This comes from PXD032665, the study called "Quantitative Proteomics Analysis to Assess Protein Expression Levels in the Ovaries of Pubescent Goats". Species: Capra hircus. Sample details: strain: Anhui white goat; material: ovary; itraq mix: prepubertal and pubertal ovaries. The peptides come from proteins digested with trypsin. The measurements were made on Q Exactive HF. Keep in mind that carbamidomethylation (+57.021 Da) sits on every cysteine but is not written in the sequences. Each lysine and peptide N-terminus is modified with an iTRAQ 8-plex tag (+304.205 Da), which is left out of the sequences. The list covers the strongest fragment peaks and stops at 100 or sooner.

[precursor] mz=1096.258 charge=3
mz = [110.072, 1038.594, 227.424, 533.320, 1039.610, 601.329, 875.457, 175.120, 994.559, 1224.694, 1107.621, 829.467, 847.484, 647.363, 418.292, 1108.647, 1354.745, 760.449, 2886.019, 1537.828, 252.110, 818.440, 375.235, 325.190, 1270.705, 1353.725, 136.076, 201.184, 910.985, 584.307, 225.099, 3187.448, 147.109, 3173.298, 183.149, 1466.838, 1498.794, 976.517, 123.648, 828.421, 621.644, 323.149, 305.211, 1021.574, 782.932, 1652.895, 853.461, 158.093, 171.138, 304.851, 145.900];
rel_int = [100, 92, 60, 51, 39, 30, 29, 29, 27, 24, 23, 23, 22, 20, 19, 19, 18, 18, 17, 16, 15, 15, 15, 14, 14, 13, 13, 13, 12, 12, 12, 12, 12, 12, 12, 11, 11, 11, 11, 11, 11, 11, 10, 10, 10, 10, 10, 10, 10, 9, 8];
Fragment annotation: 110.072 (imm. H), 1038.594 (y9), 533.320 (b2), 601.329 (y5), 875.457 (b12(2+)), 175.120 (y1), 994.559 (b6), 1224.694 (y11), 1107.621 (b7), 829.467 (b5-18), 847.484 (b5), 647.363 (b3), 418.292 (b1), 760.449 (b4), 1537.828 (y14), 252.110 (int HN), 818.440 (b11(2+)), 375.235 (y3), 1270.705 (b8), 1353.725 (y12), 136.076 (imm. Y), 910.985 (b13(2+)), 584.307 (y5-17), 1466.838 (y13), 1498.794 (b10), 323.149 (int HNA), 305.211 (intact tag), 1021.574 (y9-17), 158.093 (y1-17)
Shortlist:
* LN[Deamidated]NLSFLYLDHNALESVPLNLPESLR (almost certain)
Modified residues: deamidation on N2 | Elemental formula: C142[13C]7H236N37[15N]O45 | Share of listed intensity explained: 67% | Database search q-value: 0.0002 | From protein: Mimecan (OGN, A0A452EV37) | Species: Capra hircus | Precursor neutral mass: 3285.752 Da | Order not shown by the fragments: L9-D10, S16-V17, P18-L21, P22-E23, S24-L25